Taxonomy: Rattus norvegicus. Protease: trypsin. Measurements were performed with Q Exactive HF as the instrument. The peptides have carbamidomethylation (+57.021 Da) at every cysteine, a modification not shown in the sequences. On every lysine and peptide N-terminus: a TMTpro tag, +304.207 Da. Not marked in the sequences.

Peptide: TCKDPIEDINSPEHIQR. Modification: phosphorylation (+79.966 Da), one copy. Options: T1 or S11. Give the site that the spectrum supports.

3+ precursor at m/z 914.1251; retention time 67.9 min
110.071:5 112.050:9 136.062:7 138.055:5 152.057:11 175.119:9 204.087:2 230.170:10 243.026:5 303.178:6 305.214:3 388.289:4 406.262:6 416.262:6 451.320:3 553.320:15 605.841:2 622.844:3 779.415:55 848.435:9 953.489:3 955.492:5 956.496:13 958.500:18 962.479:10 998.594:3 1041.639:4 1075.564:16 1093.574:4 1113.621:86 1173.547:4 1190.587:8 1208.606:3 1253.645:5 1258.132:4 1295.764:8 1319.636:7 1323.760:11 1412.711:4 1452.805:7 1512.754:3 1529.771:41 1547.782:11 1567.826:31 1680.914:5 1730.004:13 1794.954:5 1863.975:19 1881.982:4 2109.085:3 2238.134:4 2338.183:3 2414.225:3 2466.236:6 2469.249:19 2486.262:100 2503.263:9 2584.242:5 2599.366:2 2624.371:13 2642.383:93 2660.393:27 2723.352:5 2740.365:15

The modification resides on S11; written in full, TCKDPIEDINS[Phospho]PEHIQR. Putting the modification on S11 matches b4 at 1113.621, b6 at 1323.760 and b8 at 1567.826; putting it on T1 does not.

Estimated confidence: near certain
Marked peaks: immonium H 110.07 | y1 175.12 | y2 303.18 | tag ion 305.21 | b1 406.26 | y3 416.26 | y4 553.32 | b5++ 605.84 | y6 779.42 | y7-H3PO4 848.44 | y8-H3PO4 962.48 | b3 998.59 | y9-H3PO4 1075.56 | b4 1113.62 | y9 1173.55 | y10-H3PO4 1190.59 | a6 1295.76 | y11-H3PO4 1319.64 | b6 1323.76 | b7 1452.81 | y13-H3PO4 1529.77 | b8 1567.83 | b9 1680.91 | b10 1794.95 | b11-H3PO4 1863.98 | precursor 2740.37